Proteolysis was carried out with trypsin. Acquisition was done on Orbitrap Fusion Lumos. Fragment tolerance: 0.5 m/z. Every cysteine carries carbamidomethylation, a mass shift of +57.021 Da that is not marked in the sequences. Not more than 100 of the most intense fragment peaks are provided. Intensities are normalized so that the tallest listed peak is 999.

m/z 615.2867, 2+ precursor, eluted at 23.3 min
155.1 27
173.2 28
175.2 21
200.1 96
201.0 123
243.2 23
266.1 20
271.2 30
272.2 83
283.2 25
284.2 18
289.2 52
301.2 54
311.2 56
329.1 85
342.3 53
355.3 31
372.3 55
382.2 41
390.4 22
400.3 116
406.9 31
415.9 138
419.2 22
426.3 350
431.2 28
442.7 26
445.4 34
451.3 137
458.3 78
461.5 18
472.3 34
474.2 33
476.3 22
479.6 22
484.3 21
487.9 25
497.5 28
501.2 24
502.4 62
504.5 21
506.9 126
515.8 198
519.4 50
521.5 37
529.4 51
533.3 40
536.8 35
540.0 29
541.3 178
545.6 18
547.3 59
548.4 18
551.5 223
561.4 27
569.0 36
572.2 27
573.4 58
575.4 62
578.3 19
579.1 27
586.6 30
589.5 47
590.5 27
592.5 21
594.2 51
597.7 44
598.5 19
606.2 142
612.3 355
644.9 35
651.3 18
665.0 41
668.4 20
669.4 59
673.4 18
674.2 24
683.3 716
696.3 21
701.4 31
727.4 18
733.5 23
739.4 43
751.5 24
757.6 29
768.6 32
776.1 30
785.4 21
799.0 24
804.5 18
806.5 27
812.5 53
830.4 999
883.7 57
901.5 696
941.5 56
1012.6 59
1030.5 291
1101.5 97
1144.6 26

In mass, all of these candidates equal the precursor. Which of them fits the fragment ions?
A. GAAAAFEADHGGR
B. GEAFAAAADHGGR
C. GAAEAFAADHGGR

C = GAAEAFAADHGGR. Counting the matched b and y ions gives 15 for A, 12 for B and 22 for C.

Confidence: very strong
Annotated peaks:
* 830.4 = y8
* 683.3 = y7
* 901.5 = y9
* 612.3 = y6
* 426.3 = y4
* 1030.5 = y10
* 551.5 = y11^2+
* 515.8 = y10^2+
* 541.3 = y5
* 606.2 = prec-H2O^2+
* 415.9 = y8^2+
* 451.3 = y9^2+
* 506.9 = y10-H2O^2+
* 400.3 = b5
* 1101.5 = y11
* 200.1 = b3
* 329.1 = b4
* 272.2 = y3-NH3
* 547.3 = b6
* 311.2 = b4-H2O
* 941.5 = b10
* 372.3 = a5
* 301.2 = a4
* 289.2 = y3
* 382.2 = b5-H2O
* 271.2 = y3-H2O
* 175.2 = y1
* 548.4 = b6 iso1